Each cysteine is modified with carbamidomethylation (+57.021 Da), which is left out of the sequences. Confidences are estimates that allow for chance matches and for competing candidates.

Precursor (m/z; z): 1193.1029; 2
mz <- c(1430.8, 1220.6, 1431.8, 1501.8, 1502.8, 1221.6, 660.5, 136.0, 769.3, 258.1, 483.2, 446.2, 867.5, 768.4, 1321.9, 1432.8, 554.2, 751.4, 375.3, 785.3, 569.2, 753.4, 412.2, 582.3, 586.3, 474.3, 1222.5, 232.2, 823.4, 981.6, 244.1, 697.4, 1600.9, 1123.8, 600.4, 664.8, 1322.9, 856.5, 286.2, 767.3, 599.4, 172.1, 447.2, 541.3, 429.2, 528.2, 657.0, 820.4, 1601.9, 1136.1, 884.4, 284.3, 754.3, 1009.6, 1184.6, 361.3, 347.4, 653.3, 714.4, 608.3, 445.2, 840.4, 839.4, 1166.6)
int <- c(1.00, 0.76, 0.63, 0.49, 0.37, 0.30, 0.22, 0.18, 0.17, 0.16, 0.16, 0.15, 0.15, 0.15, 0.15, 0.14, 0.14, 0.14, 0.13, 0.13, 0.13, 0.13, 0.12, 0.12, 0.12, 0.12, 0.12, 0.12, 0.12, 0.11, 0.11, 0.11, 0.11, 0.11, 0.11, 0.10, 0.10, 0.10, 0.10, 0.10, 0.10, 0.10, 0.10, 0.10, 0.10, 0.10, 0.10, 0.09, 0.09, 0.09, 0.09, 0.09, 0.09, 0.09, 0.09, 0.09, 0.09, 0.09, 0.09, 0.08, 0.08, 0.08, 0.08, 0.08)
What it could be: {"WVGNEQAVAPLPNWYSVLEGR": 0.99}
Modifications: none | Intensity explained: 62% | Backbone bonds with an ion: 13 of 20 | Organism: Exaiptasia diaphana | Order taken from the database: W1-V2, G3-E5, P10-L11, P12-N13, S16-V17, G20-R21
Fragment ions: 232.2 y2, 361.3 y3, 474.3 y4, 660.5 y6, 823.4 y7, 1009.6 y8, 1220.6 y10, 1430.8 y12, 1501.8 y13, 751.4 y13 2+, 1600.9 y14, 286.2 b2, 586.3 b5, 714.4 b6, 785.3 b7, 884.4 b8, 569.2 b5-NH3, 697.4 b6-NH3, 767.3 b7-H2O, 768.4 b7-NH3, 867.5 b8-NH3, 258.1 a2, 429.2 a4, 856.5 a8, 136.0 immonium Y, 1221.6 y10 isotope, 1431.8 y12 isotope, 1502.8 y13 isotope, 1601.9 y14 isotope

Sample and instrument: Organism of origin: Exaiptasia diaphana. The protein sample was treated with trypsin for digestion. The measurements used Orbitrap Fusion Lumos as the mass spectrometer and HCD for fragmentation. Fragment masses are of low resolution, good to about 0.5 m/z.